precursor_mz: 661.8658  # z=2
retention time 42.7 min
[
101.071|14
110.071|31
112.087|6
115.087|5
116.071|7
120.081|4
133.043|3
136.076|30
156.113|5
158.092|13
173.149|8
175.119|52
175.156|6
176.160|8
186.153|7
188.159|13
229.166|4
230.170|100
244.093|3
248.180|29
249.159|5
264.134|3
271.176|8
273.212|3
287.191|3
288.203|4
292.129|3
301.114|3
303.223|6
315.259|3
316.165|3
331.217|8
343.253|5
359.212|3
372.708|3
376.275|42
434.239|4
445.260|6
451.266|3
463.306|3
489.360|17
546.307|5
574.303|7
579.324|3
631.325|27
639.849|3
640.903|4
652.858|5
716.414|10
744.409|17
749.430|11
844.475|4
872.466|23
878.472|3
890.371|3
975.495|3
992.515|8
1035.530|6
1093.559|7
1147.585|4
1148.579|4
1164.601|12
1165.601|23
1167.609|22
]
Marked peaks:
101.071,Q immonium
112.087,R-NH3 immonium
136.076,Y immonium
158.092,y1-NH3
175.119,y1
230.170,intact tag
271.176,y2-NH3
288.203,y2
301.114,int(NEG)
303.223,a1
331.217,b1
434.239,y3-NH3
445.260,b2
451.266,y3
546.307,a3
574.303,b3
579.324,y4
631.325,b4
652.858,precursor-H2O++
716.414,a5
744.409,b5
749.430,y6
844.475,a6
872.466,b6
878.472,y7
975.495,y8-NH3
992.515,y8
1035.530,b7
Sequences that fit: {"(+229.16)-TNEGIQYLR": "99%"}
Molecular formula: C55[13C]4H96N15[15N]O18 | Share of listed intensity explained: 56% | Backbone bonds with an ion: 8 of 8 | Source protein: Ribosomal protein S10 (RPS10, I3KBR8) | Organism: Oreochromis niloticus | Neutral mass: 1321.717 Da | Order not shown by the fragments: none

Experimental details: Sampled organism(s): Oreochromis niloticus niloticus. Experimental condition: fraction: 10. Proteins were cut into peptides with trypsin. The fragmentation method was HCD, and the measurements were made on Q Exactive.